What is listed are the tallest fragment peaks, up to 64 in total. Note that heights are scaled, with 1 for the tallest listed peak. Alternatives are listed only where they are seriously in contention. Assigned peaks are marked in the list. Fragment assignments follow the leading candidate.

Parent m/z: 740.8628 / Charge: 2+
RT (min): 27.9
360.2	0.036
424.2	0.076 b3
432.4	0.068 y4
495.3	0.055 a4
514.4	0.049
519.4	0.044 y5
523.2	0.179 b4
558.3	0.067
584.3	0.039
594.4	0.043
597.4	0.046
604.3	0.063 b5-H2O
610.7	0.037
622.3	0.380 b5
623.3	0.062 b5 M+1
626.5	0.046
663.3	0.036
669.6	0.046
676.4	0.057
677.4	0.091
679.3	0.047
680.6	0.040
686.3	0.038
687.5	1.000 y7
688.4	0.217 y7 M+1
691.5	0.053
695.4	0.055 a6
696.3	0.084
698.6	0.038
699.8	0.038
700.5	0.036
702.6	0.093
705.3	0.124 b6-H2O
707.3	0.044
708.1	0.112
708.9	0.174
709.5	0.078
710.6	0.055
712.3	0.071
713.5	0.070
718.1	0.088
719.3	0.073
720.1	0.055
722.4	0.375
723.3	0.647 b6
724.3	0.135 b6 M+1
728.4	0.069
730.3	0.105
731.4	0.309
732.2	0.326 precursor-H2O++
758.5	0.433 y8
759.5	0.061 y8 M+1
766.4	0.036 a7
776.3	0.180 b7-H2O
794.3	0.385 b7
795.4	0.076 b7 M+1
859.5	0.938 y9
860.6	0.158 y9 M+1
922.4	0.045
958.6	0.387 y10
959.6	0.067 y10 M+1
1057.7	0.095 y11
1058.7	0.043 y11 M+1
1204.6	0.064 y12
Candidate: M[Oxidation]EM[Oxidation]VVTAPASGTVR
Assignment confidence: 0.99
Formula: C60H105N17O22S2 | Monoisotopic mass: 1479.7062 Da | Intensity explained: 70% | Observed mass: 1479.711 Da | Residues the ladder does not order: M1-E2, P8-A9, G11-R14

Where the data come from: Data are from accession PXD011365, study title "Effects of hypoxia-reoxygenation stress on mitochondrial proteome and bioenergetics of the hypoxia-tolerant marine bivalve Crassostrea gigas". The sample was obtained from Magallana gigas. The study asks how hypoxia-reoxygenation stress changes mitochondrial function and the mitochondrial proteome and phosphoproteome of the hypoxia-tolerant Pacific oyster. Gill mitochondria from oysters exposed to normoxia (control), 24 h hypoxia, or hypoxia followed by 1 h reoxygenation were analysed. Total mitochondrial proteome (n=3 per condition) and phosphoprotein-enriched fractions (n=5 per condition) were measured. Sample details: material: gill mitochondria. Enzyme used for proteolysis: trypsin. Fragmented by CID. Fragments were measured at unit resolution, so match them within 0.5 m/z.